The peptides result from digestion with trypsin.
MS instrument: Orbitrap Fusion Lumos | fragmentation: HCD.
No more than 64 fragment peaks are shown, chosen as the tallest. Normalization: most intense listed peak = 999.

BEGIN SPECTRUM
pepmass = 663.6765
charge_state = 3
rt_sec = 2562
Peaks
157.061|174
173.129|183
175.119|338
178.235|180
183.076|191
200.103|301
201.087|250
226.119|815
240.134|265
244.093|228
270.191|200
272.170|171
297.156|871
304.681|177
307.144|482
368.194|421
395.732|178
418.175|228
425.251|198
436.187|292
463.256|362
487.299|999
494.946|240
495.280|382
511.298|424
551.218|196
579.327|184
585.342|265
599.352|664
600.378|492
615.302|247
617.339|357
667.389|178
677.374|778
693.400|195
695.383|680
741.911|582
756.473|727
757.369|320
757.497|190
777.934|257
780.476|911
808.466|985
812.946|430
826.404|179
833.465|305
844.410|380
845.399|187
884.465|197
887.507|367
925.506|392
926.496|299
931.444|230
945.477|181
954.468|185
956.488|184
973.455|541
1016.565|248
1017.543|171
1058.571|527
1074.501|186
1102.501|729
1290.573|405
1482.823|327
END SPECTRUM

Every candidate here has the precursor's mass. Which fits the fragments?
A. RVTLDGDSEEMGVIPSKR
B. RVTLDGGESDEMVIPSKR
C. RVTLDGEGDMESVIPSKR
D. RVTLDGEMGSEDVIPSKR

Candidate A: RVTLDGDSEEMGVIPSKR. Looking at matched b and y ions, we get 12 for A, 5 for B, 6 for C and 5 for D.

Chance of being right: 99%
Ions assigned: y1 175.119; y4 487.299; b5 585.342; y5 600.378; y7 756.473; b7 757.369; b8-H2O 826.404; b8 844.410; y8 887.507; b9 973.455; y9 1016.565; a10 1074.501; b10 1102.501; b12 1290.573